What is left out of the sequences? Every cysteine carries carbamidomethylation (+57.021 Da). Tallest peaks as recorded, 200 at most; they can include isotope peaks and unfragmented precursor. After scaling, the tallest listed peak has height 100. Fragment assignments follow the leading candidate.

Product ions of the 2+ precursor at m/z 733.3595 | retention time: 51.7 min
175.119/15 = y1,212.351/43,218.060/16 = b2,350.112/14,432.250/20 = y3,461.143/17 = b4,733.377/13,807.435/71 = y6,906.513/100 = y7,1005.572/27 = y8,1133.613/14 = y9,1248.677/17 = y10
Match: GCDQVVFLDEKR 0.99
Elemental formula: C62H100N18O21S | Calculated mass: 1464.7031 Da | Mass error: +0.9 ppm | Matched intensity: 81% | Bonds covered: 7 of 11 | Source protein: branched-chain-amino-acid transaminase (ilvE, A0A4Y4B6E4) | Residues: 229-240 | Residues whose order the peaks leave open: G1-C2, F7-D9, E10-K11

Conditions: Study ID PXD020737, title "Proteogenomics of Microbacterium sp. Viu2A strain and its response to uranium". Sample organism: Microbacterium sp. Recorded for this sample: strain: Viu2A. The peptides result from digestion with trypsin. The peptides were measured on Q Exactive HF.